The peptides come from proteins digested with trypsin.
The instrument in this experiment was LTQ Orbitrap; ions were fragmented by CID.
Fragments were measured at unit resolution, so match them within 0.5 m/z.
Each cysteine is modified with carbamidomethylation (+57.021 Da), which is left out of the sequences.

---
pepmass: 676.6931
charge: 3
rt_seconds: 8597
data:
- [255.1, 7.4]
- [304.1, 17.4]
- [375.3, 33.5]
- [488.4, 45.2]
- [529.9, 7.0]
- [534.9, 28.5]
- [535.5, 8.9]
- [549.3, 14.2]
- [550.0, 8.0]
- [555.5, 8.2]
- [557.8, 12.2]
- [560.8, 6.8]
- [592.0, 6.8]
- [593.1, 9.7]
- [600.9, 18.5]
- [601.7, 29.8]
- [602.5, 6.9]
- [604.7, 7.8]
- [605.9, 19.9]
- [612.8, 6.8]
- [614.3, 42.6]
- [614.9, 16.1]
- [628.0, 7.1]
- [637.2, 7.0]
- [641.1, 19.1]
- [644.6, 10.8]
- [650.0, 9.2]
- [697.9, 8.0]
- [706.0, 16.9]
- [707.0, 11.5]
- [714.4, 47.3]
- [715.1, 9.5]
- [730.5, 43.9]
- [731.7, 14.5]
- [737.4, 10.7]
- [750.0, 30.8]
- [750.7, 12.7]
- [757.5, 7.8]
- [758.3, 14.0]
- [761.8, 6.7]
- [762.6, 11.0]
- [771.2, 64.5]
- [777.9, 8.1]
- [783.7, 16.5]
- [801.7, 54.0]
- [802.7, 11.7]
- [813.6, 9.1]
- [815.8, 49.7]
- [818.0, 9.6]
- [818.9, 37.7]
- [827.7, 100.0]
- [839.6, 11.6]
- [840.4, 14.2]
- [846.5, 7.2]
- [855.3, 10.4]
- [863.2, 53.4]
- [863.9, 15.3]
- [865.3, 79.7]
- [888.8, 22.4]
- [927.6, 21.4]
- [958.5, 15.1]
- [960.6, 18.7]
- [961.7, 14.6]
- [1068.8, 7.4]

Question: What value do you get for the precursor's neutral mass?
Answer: 2027.057 Da, from (m/z − 1.00728) × 3.

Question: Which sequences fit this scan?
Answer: RWLVMCNPGLAEIIAER
Estimated confidence: almost certain

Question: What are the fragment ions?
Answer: 304.1 [y2] | 375.3 [y3] | 488.4 [y4] | 534.9 [y10^2+] | 555.5 [b4] | 557.8 [b9^2+] | 592.0 [y11^2+] | 601.7 [y5] | 602.5 [y5 iso1] | 614.3 [b10^2+] | 641.1 [b11-H2O^2+] | 650.0 [b11^2+] | 714.4 [b12^2+] | 730.5 [y6] | 731.7 [y6 iso1] | 737.4 [y13^2+] | 771.2 [b13^2+] | 801.7 [y7] | 802.7 [y7 iso1] | 827.7 [b14^2+] | 846.5 [b6] | 863.2 [b15^2+] | 927.6 [b16^2+ or y16-H2O^2+] | 960.6 [b7] | 961.7 [b7 iso1] | 1068.8 [y10]

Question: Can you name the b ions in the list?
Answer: b4, b6, b7, b9, b10, b11, b12, b13, b14 and b15.